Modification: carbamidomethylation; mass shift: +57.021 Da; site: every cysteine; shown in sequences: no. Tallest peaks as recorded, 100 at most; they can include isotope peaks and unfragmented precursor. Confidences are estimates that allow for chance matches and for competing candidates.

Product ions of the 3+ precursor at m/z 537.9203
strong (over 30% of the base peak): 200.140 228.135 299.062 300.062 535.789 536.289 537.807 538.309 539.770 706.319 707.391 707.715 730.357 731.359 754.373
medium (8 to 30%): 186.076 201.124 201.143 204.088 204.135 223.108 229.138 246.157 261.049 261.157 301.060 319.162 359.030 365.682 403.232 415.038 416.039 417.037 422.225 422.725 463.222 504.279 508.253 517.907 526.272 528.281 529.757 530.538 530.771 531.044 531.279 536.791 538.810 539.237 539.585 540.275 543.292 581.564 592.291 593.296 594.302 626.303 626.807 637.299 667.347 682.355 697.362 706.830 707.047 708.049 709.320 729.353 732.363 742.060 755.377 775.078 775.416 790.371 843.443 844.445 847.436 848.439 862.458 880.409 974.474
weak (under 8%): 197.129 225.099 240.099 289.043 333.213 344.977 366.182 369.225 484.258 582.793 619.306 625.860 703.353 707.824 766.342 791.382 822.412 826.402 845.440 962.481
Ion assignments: 204.14 (y_2) | 319.16 (y_3) | 848.44 (y_7) | 962.48 (y_8) | 582.79 (y_10^2) | 626.30 (y_11^2) | 706.32 (y_12^2) | 201.12 (b_2) | 626.81 (y_11^2 13C)
Ranked matches:
* SICSTTNIQCKN(+0.98)GK | fairly high
PTMs: deamidation on N12; Molecular formula: C63H110N20O25S2; Calculated mass: 1610.7392 Da; Mass error: -0.1 ppm; Explained intensity: 7%; Bonds covered: 7 of 13; Protein's organism: Homo sapiens; Stretches of unproven order: S1-I2, I8-K11, G13-K14

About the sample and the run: Source organism: Homo sapiens. The sample: health: colorectal cancer. The proteins had been digested by trypsin. The spectra come from Q Exactive, and fragmentation was by HCD.